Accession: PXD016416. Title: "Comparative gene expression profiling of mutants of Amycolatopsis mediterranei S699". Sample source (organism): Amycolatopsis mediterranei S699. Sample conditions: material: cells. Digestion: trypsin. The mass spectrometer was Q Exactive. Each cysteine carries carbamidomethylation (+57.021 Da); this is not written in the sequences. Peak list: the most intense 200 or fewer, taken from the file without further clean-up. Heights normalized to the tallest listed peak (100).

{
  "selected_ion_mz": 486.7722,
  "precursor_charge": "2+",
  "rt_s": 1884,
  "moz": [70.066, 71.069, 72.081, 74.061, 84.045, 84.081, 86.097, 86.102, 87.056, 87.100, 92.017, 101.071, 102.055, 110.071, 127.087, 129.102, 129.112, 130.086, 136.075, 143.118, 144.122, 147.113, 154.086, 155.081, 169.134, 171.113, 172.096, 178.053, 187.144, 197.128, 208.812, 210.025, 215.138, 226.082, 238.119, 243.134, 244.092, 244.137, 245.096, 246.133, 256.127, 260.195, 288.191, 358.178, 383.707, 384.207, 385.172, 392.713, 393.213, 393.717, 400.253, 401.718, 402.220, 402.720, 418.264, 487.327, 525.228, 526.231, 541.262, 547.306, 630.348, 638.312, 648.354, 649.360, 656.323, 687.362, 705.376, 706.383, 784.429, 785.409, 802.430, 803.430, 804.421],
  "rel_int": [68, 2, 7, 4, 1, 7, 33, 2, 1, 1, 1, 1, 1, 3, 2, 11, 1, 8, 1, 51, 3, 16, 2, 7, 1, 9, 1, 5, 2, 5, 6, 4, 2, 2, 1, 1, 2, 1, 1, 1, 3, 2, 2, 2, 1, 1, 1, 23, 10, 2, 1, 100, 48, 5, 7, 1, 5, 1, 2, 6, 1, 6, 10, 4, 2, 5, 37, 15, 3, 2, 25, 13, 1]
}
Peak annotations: 147.11: y1; 260.20: y2; 418.26: y4; 547.31: y5; 648.35: y6; 705.38: y7; 802.43: y8; 401.72: y8 2+; 171.11: b2; 129.10: y1-H2O; 130.09: y1-NH3; 400.25: y4-H2O; 630.35: y6-H2O; 687.36: y7-H2O; 785.41: y8-NH3; 392.71: y8-H2O 2+; 143.12: a2; 127.09: internal PG-CO; 155.08: internal PG; 187.14: internal TL-CO; 197.13: internal TL-H2O; 215.14: internal TL; 238.12: internal PGT-H2O; 256.13: internal PGT; 385.17: internal PGTE; 70.07: immonium P; 74.06: immonium T; 84.05: immonium E-H2O; 84.08: immonium K-NH3; 86.10: immonium L/I; 102.06: immonium E; 71.07: immonium P 13C; 87.10: immonium L/I 13C; 144.12: a2 13C; 393.21: y8-H2O 2+ 13C; 393.72: y8-H2O 2+ 13C2; 402.22: y8 2+ 13C; 402.72: y8 2+ 13C2; 649.36: y6 13C; 706.38: y7 13C; 803.43: y8 13C
Best hit: GLPGTEGTLK
Match confidence: confident, 99%
Molecular formula: C42H73N11O15
Calculated mass: 971.5288 Da
Error: +1.1 ppm
Protein match: Small ribosomal subunit protein bS16 (rpsP, A0A9R0NTQ6)
Species: Amycolatopsis mediterranei
Measured neutral mass: 971.530 Da